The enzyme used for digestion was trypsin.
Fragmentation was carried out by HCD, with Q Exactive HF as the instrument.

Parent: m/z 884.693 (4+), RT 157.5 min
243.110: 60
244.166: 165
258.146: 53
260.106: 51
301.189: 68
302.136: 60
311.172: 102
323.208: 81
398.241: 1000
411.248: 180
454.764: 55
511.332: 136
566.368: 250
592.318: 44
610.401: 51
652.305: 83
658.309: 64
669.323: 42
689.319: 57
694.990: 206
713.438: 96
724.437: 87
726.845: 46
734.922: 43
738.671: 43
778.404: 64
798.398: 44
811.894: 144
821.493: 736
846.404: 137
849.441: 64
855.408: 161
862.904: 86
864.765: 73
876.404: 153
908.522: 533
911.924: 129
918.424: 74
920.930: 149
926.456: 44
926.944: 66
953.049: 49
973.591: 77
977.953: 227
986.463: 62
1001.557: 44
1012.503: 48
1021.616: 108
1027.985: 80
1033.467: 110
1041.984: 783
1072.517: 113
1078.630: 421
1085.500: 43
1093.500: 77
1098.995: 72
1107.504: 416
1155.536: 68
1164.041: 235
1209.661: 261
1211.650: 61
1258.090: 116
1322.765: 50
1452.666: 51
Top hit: TESSSDRIPVHQN(deam)GLSMNQMLMGLSPNVLPGPK
Confidence: 0.95
Runners-up: none found
Molecular formula: C149H247N43O50S3
Peak annotations:
243.110: 60 internal-NQ
244.166: 165 y2
258.146: 53 internal-GLS
260.106: 51 internal-QM
301.189: 68 y3
302.136: 60 n/a
311.172: 102 internal-PNV
323.208: 81 n/a
398.241: 1000 y4
411.248: 180 y8 2+
454.764: 55 y9 2+
511.332: 136 y5
566.368: 250 n/a
592.318: 44 n/a
610.401: 51 y6
652.305: 83 b18 3+
658.309: 64 n/a
669.323: 42 b12 2+
689.319: 57 n/a
694.990: 206 b19 3+
713.438: 96 n/a
724.437: 87 y7
726.845: 46 b13 2+
734.922: 43 n/a
738.671: 43 b20 3+
778.404: 64 n/a
798.398: 44 n/a
811.894: 144 b15 2+
821.493: 736 y8
846.404: 137 b16-H2O 2+
849.441: 64 n/a
855.408: 161 b16 2+
862.904: 86 n/a
864.765: 73 n/a
876.404: 153 b8
908.522: 533 y9
911.924: 129 b17-H2O 2+
918.424: 74 n/a
920.930: 149 b17 2+
926.456: 44 n/a
926.944: 66 n/a
953.049: 49 n/a
973.591: 77 n/a
977.953: 227 b18 2+
986.463: 62 n/a
1001.557: 44 n/a
1012.503: 48 n/a
1021.616: 108 y10
1027.985: 80 n/a
1033.467: 110 b19-NH3 2+
1041.984: 783 b19 2+
1072.517: 113 b10
1078.630: 421 y11
1085.500: 43 n/a
1093.500: 77 n/a
1098.995: 72 b20-NH3 2+
1107.504: 416 b20 2+
1155.536: 68 b21-NH3 2+
1164.041: 235 b21 2+
1209.661: 261 y12
1211.650: 61 n/a
1258.090: 116 b23 2+
1322.765: 50 y13
1452.666: 51 b13